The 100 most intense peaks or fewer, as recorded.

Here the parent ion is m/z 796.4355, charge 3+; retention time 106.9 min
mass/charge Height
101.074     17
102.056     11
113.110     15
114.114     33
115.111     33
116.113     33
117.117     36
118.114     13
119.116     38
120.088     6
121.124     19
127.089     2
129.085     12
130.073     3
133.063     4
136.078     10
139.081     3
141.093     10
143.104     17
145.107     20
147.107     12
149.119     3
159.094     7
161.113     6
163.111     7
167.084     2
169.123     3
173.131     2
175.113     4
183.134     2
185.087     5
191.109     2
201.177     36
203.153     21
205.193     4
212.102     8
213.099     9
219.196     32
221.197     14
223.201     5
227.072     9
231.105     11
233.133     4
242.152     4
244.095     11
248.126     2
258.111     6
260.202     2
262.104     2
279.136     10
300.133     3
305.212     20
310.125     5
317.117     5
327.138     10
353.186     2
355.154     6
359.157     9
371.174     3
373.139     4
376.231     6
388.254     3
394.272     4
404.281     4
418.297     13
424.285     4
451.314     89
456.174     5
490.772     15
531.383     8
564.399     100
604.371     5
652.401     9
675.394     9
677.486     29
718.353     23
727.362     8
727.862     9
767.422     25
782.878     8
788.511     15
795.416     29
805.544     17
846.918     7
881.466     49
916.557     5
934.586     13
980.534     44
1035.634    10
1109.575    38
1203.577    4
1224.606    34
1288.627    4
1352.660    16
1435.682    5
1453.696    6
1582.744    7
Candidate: (+304.21)-FISDNVEDQTEQLLK(+304.21)
Match confidence: 50%
Close rivals: (+304.21)-FLSDNVEDQTEQLLK(+304.21) (50%)
Matched peaks (top candidate):
102.056: Imm-E
113.110: reporter ion
114.114: reporter ion
115.111: reporter ion
116.113: reporter ion
117.117: reporter ion
118.114: reporter ion
119.116: reporter ion
242.152: int QL
244.095: int DQ
305.212: whole tag
359.157: int QTE
424.285: a1+
451.314: y1+
564.399: y2+
652.401: b3+
677.486: y3+
767.422: b4+
788.511: y4-NH3+
805.544: y4+
881.466: b5+
934.586: y5+
980.534: b6+
1035.634: y6+
1109.575: b7+
1224.606: b8+
1352.660: b9+
1453.696: b10+
1582.744: b11+

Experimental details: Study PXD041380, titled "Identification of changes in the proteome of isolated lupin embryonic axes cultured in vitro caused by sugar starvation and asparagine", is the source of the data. The study's record names Lupinus albus and Lupinus mutabilis. Sample conditions: material: embryonic axes; time: 96 h in vitro culture; medium: Heller medium. The peptides come from proteins digested with trypsin. The experiment used Q Exactive as its mass spectrometer.